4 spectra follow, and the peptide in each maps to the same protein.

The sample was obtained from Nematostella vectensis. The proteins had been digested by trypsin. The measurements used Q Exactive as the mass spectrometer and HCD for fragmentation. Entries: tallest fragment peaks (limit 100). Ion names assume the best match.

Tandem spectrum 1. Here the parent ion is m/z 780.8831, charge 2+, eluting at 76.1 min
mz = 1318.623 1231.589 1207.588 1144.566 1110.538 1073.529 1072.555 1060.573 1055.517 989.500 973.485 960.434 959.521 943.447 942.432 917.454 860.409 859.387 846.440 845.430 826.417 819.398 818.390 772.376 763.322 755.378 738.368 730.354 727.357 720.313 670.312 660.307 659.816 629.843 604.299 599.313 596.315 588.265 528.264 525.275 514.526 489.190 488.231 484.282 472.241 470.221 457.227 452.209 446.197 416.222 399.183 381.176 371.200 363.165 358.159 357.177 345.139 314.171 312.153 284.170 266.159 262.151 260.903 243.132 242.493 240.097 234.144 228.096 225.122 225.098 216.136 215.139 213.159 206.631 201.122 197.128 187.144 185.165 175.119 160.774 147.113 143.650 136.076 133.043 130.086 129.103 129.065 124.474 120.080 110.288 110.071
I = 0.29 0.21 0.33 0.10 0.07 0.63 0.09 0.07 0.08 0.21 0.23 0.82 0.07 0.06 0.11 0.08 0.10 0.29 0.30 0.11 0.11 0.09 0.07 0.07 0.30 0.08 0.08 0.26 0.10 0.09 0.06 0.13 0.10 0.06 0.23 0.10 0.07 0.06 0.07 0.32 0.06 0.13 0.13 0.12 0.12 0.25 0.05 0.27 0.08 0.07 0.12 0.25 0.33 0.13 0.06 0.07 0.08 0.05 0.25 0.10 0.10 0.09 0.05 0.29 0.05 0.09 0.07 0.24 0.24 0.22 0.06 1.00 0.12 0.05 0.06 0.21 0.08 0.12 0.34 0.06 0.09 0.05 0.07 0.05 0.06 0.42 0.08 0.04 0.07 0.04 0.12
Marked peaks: y1 147.113, y2 284.170, y3 371.200, y4 484.282, y5 599.313, y6 730.354, y7 859.387, y8 960.434, y9 1073.529, y10 1144.566, y11 1231.589, y12 1318.623, y12^2+ 659.816, b2 243.132, b5 488.231, y1-H2O 129.103, y1-NH3 130.086, y2-H2O 266.159, y8-H2O 942.432, y9-H2O 1055.517, y9-H2O^2+ 528.264, b2-H2O 225.122, b3-H2O 312.153, b4-H2O 399.183, b5-H2O 470.221, a2 215.139, p-NH3^2+ 772.376, internal-LS 201.122, internal-SH 225.098, immonium H 110.071
Suggested sequence: ELSSALTEMDISHK (confident, 99%)

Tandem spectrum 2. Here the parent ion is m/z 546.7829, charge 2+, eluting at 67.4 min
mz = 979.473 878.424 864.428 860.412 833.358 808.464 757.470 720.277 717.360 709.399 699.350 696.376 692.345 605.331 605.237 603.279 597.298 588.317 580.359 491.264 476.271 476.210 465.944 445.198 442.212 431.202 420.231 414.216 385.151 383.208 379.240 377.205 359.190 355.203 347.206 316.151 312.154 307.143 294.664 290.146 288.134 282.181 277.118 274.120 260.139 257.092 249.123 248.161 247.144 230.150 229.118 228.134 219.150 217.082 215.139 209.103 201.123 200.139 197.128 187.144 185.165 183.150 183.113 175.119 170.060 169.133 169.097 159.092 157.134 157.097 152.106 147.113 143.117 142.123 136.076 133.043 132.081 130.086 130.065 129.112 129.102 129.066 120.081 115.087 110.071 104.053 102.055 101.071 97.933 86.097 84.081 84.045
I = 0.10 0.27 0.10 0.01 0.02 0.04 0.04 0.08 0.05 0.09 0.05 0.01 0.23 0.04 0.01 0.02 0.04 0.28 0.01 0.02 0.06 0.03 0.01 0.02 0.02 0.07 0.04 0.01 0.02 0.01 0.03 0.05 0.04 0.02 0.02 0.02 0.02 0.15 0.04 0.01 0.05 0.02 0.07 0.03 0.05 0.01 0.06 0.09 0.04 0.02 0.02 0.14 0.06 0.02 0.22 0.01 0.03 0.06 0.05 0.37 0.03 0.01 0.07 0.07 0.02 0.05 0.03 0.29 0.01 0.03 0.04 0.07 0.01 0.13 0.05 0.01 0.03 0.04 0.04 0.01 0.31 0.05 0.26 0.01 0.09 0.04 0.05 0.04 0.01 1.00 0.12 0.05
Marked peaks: y1 147.113, y2 248.161, y3 377.205, y4 476.271, y6 692.345, y7 878.424, y8 979.473, b2 215.139, y1-H2O 129.102, y1-NH3 130.086, y2-H2O 230.150, y3-H2O 359.190, y7-H2O 860.412, y7-NH3^2+ 431.202, b2-H2O 197.128, b3-H2O 383.208, a2 187.144, internal-EV-CO 201.123, internal-SE 217.082, internal-EV 229.118, internal-TW-CO 260.139, internal-WS 274.120, internal-TW 288.134, internal-SEV 316.151, immonium E-H2O 84.045, immonium K-NH3 84.081, immonium L/I 86.097, immonium E 102.055, immonium W 159.092
Suggested sequence: ITWSEVETK (confident, 99%)
Likely also present: GGRPVIEVIDEGEDR (3+), giving y1 175.119, y2 290.146, y4 476.210, b6 580.359, b7 709.399, y6 720.277, b8 808.464, y7 833.358

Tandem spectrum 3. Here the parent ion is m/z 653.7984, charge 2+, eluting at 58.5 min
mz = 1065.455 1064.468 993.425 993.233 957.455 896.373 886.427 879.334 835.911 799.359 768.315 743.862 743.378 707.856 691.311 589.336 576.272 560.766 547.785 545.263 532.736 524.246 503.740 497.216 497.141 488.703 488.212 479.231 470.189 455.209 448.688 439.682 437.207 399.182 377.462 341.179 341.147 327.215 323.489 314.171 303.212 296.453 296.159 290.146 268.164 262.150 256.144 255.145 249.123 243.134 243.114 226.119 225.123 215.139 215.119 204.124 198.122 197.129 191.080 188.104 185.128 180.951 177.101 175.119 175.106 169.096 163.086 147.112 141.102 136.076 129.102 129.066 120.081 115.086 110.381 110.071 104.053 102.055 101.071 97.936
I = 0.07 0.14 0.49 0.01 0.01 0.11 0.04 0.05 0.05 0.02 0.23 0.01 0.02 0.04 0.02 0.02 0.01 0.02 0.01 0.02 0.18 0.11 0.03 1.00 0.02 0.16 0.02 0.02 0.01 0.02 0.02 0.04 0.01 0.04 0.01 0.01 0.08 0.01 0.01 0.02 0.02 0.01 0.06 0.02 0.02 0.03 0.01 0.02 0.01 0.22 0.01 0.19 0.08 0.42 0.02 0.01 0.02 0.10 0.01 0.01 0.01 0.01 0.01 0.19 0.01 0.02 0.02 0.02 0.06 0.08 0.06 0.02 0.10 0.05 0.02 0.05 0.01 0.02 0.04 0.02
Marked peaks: y1 175.119, y2 290.146, y4 524.246, y6 768.315, y7 896.373, y7^2+ 448.688, y8 993.425, y8^2+ 497.216, y9 1064.468, y9^2+ 532.736, b2 243.134, b3 314.171, y7-H2O^2+ 439.682, y8-H2O^2+ 488.212, y8-NH3^2+ 488.703, b2-H2O 225.123, b3-H2O 296.159, a1 102.055, a2 215.139, internal-AP-CO 141.102, internal-AP 169.096, internal-IA 185.128, internal-PQ-CO 198.122, internal-PQ 226.119, internal-PQD 341.147, internal-PQDE 470.189, immonium Q 101.071, immonium F 120.081
Suggested sequence: EIAPQDESFDR (confident, 99%)

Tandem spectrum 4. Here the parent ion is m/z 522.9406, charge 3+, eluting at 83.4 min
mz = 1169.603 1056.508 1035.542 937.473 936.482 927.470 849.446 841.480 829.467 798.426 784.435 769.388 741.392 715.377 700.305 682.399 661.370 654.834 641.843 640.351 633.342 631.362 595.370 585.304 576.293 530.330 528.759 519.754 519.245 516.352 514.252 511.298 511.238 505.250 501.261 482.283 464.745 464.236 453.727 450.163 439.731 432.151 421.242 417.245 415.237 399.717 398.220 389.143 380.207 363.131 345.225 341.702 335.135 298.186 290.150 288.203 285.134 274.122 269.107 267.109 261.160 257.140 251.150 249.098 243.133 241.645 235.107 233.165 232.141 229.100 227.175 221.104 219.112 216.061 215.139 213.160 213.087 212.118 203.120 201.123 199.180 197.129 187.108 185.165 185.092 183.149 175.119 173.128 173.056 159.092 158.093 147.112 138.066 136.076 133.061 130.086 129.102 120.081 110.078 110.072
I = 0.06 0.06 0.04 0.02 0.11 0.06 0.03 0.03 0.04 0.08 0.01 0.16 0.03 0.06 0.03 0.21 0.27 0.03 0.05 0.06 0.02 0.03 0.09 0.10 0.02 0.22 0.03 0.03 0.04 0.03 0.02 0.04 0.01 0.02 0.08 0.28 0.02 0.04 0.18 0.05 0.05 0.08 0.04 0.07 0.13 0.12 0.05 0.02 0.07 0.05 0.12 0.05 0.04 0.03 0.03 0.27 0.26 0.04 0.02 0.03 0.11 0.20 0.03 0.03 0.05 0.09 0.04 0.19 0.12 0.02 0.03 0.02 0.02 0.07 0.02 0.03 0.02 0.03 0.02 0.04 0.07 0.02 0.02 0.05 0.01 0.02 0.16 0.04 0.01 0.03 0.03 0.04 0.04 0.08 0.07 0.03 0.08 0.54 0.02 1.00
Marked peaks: y1 175.119, y2 288.203, y3 417.245, y4 530.330, y5 661.370, y6 798.426, y6^2+ 399.717, y7 927.470, y7^2+ 464.236, y8 1056.508, y8^2+ 528.759, y9 1169.603, y9^2+ 585.304, y10^2+ 641.843, y11^2+ 715.377, b2 285.134, b3 398.220, b4 511.298, b5 640.351, b6 769.388, b7^2+ 453.727, b8^2+ 519.245, y1-NH3 158.093, y8-H2O^2+ 519.754, y9-H2O^2+ 576.293, b3-H2O 380.207, a2 257.140, a6 741.392, internal-IL-CO 199.180, internal-LE-CO 215.139, internal-IL 227.175, internal-LE 243.133, internal-EH-H2O 249.098, internal-EH 267.109, internal-HM 269.107, immonium H 110.072, immonium F 120.081
Suggested sequence: HFILEEHMLEIR (confident, 99%)
Likely also present: IFAAMVSSMDGAIKK (3+), giving y1 147.112, b2 261.160, y5 516.352, b6 633.342, y8 849.446, y9 936.482, y10 1035.542

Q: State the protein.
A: Glycine--tRNA ligase (NEMVEDRAFT_v1g162025, A7RRU7).

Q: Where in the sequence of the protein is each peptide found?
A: EIAPQDESFDR (57-67), HFILEEHMLEIR (114-125), ELSSALTEMDISHK (580-593), ITWSEVETK (661-669).

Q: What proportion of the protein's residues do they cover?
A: Together they cover 46 out of 681 residues (7%).